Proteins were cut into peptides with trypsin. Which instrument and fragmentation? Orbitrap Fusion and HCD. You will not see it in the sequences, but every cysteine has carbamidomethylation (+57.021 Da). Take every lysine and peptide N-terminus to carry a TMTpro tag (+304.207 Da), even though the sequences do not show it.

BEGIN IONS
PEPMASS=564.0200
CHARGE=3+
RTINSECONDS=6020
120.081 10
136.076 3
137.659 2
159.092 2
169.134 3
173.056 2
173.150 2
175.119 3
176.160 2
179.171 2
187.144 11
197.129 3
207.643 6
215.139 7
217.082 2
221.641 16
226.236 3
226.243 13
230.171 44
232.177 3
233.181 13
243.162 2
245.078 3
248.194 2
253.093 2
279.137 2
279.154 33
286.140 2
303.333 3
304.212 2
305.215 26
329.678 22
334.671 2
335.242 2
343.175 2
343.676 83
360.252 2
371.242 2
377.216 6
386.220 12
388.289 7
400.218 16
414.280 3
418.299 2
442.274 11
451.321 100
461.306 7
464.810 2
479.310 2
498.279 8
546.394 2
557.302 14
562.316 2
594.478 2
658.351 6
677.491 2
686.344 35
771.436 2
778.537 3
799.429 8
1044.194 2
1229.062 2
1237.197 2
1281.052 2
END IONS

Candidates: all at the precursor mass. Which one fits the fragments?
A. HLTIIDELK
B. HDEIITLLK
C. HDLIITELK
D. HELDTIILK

Option B. How many b and y ions does each candidate match? 3 for A, 11 for B, 5 for C and 6 for D.

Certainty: 99%
Annotation:
187.144: int IT-CO
197.129: int IT-H2O
215.139: int IT
217.082: int DE-CO
221.641: b1++
245.078: int DE
279.154: b2++
305.215: cleaved tag
334.671: b3-H2O++
343.676: b3++
400.218: b4++
414.280: a1+
442.274: b1+
451.321: y1+
498.279: b6-H2O++
546.394: y2-H2O+
557.302: b2+
658.351: a3+
677.491: y3+
686.344: b3+
771.436: a4+
778.537: y4+
799.429: b4+